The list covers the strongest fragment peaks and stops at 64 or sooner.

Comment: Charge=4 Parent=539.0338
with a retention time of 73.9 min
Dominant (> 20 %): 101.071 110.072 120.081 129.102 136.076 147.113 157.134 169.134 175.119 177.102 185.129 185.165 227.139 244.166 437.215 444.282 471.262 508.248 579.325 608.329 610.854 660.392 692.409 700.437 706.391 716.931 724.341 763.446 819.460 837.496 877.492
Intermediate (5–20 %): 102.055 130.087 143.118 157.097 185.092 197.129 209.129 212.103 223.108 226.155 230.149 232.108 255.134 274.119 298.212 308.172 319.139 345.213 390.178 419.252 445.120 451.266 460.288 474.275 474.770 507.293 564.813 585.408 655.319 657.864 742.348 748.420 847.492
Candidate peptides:
1. [+57.0215]-LHEAFSPVSYQHDLALLR - unlikely
2. LH[+57.0215]EAFSPVSYQHDLALLR - unlikely
The site of the modification is ambiguous.
Annotated peaks, taking the likeliest candidate: 175.12 = y1 | 585.41 = y5 | 700.44 = y6 | 837.50 = y7 | 419.25 = y7²⁺ | 564.81 = y9²⁺ | 608.33 = y10²⁺ | 657.86 = y11²⁺ | 706.39 = y12²⁺ | 471.26 = y12³⁺ | 308.17 = b2 | 437.22 = b3 | 508.25 = b4 | 655.32 = b5 | 742.35 = b6 | 474.28 = y8-H2O²⁺ | 474.77 = y8-NH3²⁺ | 724.34 = b6-H2O | 143.12 = a1 | 298.21 = internal LAL | 101.07 = immonium Q | 102.06 = immonium E | 110.07 = immonium H | 120.08 = immonium F | 136.08 = immonium Y

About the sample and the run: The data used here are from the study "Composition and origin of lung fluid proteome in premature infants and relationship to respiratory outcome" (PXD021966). The sample material stems from Homo sapiens. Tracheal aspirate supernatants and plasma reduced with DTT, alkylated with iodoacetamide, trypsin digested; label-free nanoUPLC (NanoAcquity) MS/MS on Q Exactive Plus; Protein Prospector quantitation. Experimental condition: material: blood plasma; clinical group: intubated premature infant with lung injury. Digested with trypsin. MS/MS fragmentation: HCD.